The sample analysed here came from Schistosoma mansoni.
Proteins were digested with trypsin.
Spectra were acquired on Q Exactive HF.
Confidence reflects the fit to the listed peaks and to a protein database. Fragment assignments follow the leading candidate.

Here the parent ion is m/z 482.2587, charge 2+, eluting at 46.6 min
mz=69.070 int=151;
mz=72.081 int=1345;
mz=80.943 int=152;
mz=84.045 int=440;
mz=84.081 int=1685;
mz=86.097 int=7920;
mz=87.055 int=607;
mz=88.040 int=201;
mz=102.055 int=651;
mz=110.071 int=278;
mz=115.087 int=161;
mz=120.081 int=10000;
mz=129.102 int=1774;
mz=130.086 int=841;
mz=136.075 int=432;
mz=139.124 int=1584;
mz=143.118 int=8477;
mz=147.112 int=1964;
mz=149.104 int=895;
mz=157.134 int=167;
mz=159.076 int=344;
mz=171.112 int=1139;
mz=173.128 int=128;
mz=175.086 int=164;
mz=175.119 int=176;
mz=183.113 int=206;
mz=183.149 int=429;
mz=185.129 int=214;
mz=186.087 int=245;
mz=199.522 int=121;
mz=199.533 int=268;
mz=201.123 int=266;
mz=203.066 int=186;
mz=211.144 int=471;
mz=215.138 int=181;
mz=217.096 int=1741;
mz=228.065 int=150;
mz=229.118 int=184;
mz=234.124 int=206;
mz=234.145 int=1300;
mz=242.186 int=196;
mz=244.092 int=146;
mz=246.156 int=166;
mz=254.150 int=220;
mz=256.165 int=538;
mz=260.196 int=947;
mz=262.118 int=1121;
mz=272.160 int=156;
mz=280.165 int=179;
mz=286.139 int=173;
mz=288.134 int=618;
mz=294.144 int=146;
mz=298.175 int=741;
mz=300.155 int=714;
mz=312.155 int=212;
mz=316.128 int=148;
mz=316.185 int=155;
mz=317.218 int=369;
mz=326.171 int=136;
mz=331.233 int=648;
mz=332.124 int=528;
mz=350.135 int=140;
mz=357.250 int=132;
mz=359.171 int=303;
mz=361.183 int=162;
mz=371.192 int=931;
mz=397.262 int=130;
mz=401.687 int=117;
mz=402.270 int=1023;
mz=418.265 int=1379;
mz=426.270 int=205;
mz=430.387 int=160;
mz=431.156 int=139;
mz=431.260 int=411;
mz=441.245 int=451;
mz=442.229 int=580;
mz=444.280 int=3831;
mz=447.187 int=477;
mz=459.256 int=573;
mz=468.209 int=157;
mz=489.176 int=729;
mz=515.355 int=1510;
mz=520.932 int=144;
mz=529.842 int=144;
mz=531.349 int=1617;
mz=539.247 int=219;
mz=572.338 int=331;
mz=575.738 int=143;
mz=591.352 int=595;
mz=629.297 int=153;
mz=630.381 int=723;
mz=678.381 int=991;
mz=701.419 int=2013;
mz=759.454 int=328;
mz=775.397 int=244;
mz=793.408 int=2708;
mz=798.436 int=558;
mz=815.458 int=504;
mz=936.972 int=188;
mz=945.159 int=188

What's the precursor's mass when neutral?
Neutral mass: 962.503 Da; formula: (m/z − 1.00728) × 2.

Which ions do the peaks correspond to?
immonium K-NH3 (84.08), immonium L/I (86.10), immonium D (88.04), immonium F (120.08), y1-H2O (129.10), y1-NH3 (130.09), a2 (143.12), y1 (147.11), b2 (171.11), int. LS-CO (173.13), int. LS-H2O (183.11), int. PL-CO (183.15), int. LS (201.12), int. DS (203.07), int. PL (211.14), int. ID (229.12), y2 (234.15), int. PLS-H2O (280.17), b3 (286.14), int. PLS (298.18), int. DSF-H2O (332.12), int. DSF (350.14), y4-H2O (426.27), y4 (444.28), int. DSFP (447.19), y5 (591.35), y6 (678.38), y7-H2O (775.40), y7 (793.41)

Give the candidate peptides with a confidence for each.
GIDSFPLSK
Certainty: near certain
Close rivals: none in contention
Probable second peptide in the scan: FNADIAALK (2+, m/z 481.77): y2 (260.20), b2 (262.12), y3 (331.23), y4 (402.27), y5 (515.36), y6 (630.38), y7 (701.42), y8 (815.46)